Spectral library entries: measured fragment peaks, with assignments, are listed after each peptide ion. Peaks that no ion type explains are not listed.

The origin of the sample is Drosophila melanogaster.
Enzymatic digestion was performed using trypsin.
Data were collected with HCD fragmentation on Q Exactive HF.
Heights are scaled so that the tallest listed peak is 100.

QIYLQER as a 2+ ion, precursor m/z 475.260
84.045  24 (immonium E-H2O);
86.097  100 (immonium L/I);
101.072  23 (a1+);
102.055  4 (immonium E);
136.076  97 (immonium Y);
158.092  10 (y1-NH3+);
175.119  44 (y1+);
214.155  39 (a2+);
224.140  19 (b2-H2O+);
225.123  8 (b2-NH3+);
242.150  10 (b2+);
249.160  20 (IY-CO internal);
277.154  3 (IY internal);
304.163  14 (y2+);
387.203  8 (b3-H2O+);
388.185  4 (b3-NH3+);
405.213  4 (b3+);
414.211  3 (y3-H2O+);
415.193  10 (y3-NH3+);
432.221  59 (y3+);
466.258  35 (precursor-H2O++);
545.304  58 (y4+);
691.343  4 (y5-NH3+);
708.367  89 (y5+)
Probability: 99%

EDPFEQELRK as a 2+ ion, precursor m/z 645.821
102.056  4 (a1+);
120.081  8 (immonium F);
129.103  15 (y1-H2O+);
130.087  5 (y1-NH3+);
147.113  9 (y1+);
213.088  5 (DP internal);
217.081  6 (a2+);
217.134  35 (PF-CO internal);
227.066  9 (b2-H2O+);
245.077  8 (b2+);
245.128  17 (PF internal);
277.119  2 (FE internal);
303.213  6 (y2+);
324.118  11 (b3-H2O+);
342.131  2 (b3+);
374.170  14 (PFE internal);
416.300  12 (y3+);
471.188  2 (b4-H2O+);
475.257  10 (y7++);
502.229  3 (PFEQ internal);
514.781  5 (y8-H2O++);
515.277  10 (y8-NH3++);
523.786  100 (y8++);
527.333  2 (y4-H2O+);
545.343  9 (y4+);
581.300  2 (y9++);
631.274  2 (PFEQE internal);
636.818  12 (precursor-H2O++);
656.367  3 (y5-NH3+);
673.402  30 (y5+);
784.428  7 (y6-H2O+);
785.416  5 (y6-NH3+);
802.437  62 (y6+);
949.515  30 (y7+);
1046.561  21 (y8+);
1144.538  2 (b9+)
Probability: 99%

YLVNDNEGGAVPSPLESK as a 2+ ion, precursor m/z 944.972
130.086  4 (y1-NH3+);
136.076  19 (immonium Y);
211.144  4 (PL internal);
234.144  5 (y2+);
243.135  4 (LE internal);
249.160  30 (a2+);
277.155  29 (b2+);
329.145  5 (VND internal);
345.175  5 (y3-H2O+);
524.272  4 (PSPLE internal);
573.325  42 (y5+);
739.401  8 (y7-H2O+);
757.410  100 (y7+);
856.472  16 (y8+);
984.534  5 (y10+);
1041.558  23 (y11+);
1284.628  6 (y13+);
1513.690  6 (y15+)
Probability: 99%

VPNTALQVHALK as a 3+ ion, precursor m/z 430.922
101.071  24 (immonium Q);
110.071  67 (immonium H);
129.102  81 (y1-H2O+);
130.086  67 (y1-NH3+);
145.097  11 (TA-CO internal);
147.113  98 (y1+);
169.133  21 (a2+);
173.092  18 (TA internal);
184.108  17 (PN-CO internal);
197.128  37 (b2+);
198.086  12 (NT-H2O internal);
209.103  35 (HA internal);
212.103  100 (PN internal);
216.097  62 (NT internal);
234.650  21 (y4++);
260.197  40 (y2+);
308.172  20 (VHA internal);
313.149  44 (PNT internal);
322.186  12 (HAL internal);
331.233  63 (y3+);
384.187  47 (PNTA internal);
397.897  68 (y11+++);
404.754  41 (y7++);
468.292  90 (y4+);
483.257  11 (b5+);
490.799  19 (y9++);
539.307  13 (y10-NH3++);
547.817  15 (y10++);
567.365  82 (y5+);
596.340  11 (b6+);
678.392  44 (y6-NH3+);
695.421  77 (y6+);
808.505  76 (y7+);
879.533  50 (y8+);
980.589  13 (y9+)
Probability: 99%